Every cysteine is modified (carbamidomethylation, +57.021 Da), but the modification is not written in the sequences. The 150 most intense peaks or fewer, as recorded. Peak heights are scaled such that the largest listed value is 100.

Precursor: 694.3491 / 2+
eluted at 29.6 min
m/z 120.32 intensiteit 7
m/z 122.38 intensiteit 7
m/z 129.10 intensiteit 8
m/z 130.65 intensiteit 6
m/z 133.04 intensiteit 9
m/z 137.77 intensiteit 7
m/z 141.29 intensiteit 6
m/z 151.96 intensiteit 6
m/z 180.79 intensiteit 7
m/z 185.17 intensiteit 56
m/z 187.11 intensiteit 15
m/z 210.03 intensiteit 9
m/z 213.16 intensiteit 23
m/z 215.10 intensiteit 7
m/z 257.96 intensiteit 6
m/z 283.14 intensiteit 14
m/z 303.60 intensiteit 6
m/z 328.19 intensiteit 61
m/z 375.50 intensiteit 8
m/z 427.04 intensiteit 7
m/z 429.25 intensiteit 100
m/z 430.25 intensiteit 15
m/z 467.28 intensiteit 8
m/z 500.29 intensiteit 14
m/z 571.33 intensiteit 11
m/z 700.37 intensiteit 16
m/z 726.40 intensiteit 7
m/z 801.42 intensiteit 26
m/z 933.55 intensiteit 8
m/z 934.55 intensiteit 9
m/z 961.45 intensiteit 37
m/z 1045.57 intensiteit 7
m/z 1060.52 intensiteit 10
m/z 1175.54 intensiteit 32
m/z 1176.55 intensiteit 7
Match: LVDVCTEAAPGQK, secure
Chemical formula: C58H98N16O21S | Precursor mass error: +1.7 ppm | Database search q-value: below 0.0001 | Protein match: Talin-1 isoform X1 (LOC113499982, A0A7E5W6Y1) | Protein's organism: Trichoplusia ni | Observed mass: 1386.684 Da | Stretches of unproven order: L1-V2, P10-K13
Assignments: 429.25 y4, 328.19 b3, 185.17 a2, 961.45 y9, 1175.54 y11, 801.42 y8, 213.16 b2, 700.37 y7, 187.11 int. VD-28, 430.25 y4 M+1, 500.29 y5, 283.14 int. PGQ, 571.33 y6, 1060.52 y10, 133.04 C(cam) immonium, 129.10 y1-18, 1176.55 y11 M+1, 215.10 int. VD

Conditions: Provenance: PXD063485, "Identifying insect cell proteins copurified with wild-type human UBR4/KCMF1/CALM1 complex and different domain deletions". Species: Trichoplusia ni. Recorded for this sample: strain: High Five cells; material: purified recombinant human UBR4/KCMF1/CALM1 complex with copurified insect proteins; extract: HisTrap affinity and size-exclusion purification. Digest: trypsin. Measured on Orbitrap Exploris 480 (HCD).